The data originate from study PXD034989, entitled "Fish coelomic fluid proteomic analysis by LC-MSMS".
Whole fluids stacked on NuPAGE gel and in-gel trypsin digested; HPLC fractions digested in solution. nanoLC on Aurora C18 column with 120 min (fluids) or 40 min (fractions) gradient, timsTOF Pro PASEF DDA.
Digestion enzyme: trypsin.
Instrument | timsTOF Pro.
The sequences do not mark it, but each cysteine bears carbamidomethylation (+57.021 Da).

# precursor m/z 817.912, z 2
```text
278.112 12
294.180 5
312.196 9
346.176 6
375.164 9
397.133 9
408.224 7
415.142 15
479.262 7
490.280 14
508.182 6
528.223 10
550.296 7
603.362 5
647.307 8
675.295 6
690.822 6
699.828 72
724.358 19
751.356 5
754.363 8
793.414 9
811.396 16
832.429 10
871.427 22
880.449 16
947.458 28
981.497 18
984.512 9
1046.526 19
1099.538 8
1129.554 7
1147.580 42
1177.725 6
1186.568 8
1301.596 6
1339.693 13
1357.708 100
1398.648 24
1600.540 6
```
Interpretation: YNPITVDNDIAMLR
Reliability: very strong, 99%
Mods: none; Elemental formula: C71H115N19O23S; Share of listed intensity explained: 42%; Bonds covered: 8 of 13; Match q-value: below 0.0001; From protein: Vitamin K-dependent protein C (LOC113114990, A0A6P6QXG0); Location: 275-288; Neutral mass: 1633.809 Da; Order not shown by the fragments: Y1-N2, N8-D9, A11-R14
Fragment ions:
ion	m/z
b2	278.112
b3	375.164
y4	490.280
y5	603.362
y7	832.429
y8	947.458
y9	1046.526
y10-H2O	1129.554
y10	1147.580
y12-H2O	1339.693
y12	1357.708
Likely interfering peptide: ACFEFTSESAAFIR (2+), giving b4 508.182, y7 793.414, y8 880.449, y9 981.497